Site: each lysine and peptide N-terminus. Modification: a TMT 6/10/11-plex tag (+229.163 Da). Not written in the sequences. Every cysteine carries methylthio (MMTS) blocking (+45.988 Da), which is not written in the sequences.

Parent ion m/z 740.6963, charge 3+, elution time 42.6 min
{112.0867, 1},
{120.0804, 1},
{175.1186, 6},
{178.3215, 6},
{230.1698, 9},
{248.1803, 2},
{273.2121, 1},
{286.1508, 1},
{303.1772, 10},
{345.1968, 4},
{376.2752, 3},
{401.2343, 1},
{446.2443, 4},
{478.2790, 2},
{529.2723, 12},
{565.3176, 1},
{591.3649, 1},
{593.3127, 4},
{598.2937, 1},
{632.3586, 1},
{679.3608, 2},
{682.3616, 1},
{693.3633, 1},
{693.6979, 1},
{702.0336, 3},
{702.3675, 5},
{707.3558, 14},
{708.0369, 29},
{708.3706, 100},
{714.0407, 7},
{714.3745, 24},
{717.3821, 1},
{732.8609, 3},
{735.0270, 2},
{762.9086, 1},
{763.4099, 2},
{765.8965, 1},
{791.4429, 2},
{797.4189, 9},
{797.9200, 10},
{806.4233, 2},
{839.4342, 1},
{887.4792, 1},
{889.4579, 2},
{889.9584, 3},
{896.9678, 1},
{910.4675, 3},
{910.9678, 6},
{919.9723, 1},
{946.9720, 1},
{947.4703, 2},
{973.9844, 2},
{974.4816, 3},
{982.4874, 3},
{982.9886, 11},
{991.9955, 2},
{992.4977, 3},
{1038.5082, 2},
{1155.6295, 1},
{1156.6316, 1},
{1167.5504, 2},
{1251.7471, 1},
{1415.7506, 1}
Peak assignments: y1 (175.1186); y2 (303.1772); y4 (529.2723); b1 (345.1968); b2 (446.2443); b3 (593.3127); b4 (707.3558); b7 (1038.5082); b8 (1167.5504); b9²⁺ (762.9086); y2-NH3 (286.1508); y5-H3PO4 (598.2937); y6-H3PO4²⁺ (478.2790); y8-H3PO4 (1155.6295); y10-H3PO4 (1415.7506); y10-H3PO4²⁺ (708.3706); y13-H3PO4²⁺ (889.4579); b10-H3PO4²⁺ (797.4189); b12-H3PO4²⁺ (910.4675); a3 (565.3176); a4 (679.3608); precursor-H3PO4³⁺ (708.0369); precursor-NH3³⁺ (735.0270); imm R-NH3 (112.0867); imm F (120.0804); tag ion (230.1698); b9²⁺ M+1 (763.4099); b10-H3PO4²⁺ M+1 (797.9200); y13-H3PO4²⁺ M+1 (889.9584); b12-H3PO4²⁺ M+1 (910.9678); y8-H3PO4 M+1 (1156.6316)
Leading candidate: DTFNPYAEKS(ph)PEQR, probability 99%
Modified residues: phosphorylation on S10; Molecular formula: C89[13C]8H149N22[15N]2O33P; Mass error: +0.2 ppm; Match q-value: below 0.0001; Protein match: Vascular endothelial growth factor receptor 3 (Flt4, P35917); Residues: 944-957; Organism: Mus musculus; Measured neutral mass: 2219.067 Da; Order not fixed by the main ion series: P5-A7, P11-E12

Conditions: Sample species: Mus musculus. Sample details: strain: C57BL/6J; material: quadriceps muscle; extract: TiO2 phosphopeptide enrichment (acetyl-lysine flow-through); sex: female; mixed groups: young, aged, aged + Corylin, pooled reference. Proteolytic enzyme: trypsin. MS/MS acquired on Orbitrap Fusion Lumos.